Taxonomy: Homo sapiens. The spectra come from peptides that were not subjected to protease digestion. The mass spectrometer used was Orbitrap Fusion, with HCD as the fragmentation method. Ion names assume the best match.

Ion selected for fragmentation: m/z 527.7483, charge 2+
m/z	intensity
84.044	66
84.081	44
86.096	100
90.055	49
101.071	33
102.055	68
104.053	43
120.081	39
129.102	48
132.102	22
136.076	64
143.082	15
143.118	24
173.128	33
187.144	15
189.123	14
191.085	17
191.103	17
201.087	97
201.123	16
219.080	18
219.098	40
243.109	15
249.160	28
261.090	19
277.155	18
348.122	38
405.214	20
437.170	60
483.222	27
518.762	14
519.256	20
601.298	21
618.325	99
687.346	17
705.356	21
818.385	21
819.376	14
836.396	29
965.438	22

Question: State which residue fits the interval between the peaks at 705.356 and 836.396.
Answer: The two peaks differ by 131.040; this matches methionine (M), residue mass 131.040.

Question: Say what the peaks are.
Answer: 84.044 imm(E-H2O), 86.096 imm(L/I), 90.055 y1, 101.071 imm(Q), 102.055 imm(E), 104.053 imm(M), 136.076 imm(Y), 191.085 internal SM-CO, 201.087 y2-H2O, 219.080 internal SM, 219.098 y2, 243.109 internal QN, 249.160 a2, 261.090 internal ME, 277.155 b2, 348.122 internal SME, 405.214 b3, 437.170 y4, 519.256 b4, 601.298 b5-NH3, 618.325 b5, 687.346 b6-H2O, 705.356 b6, 818.385 b7-H2O, 819.376 b7-NH3, 836.396 b7, 965.438 b8

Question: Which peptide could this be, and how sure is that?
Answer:
* YLQNVSMEA (0.99)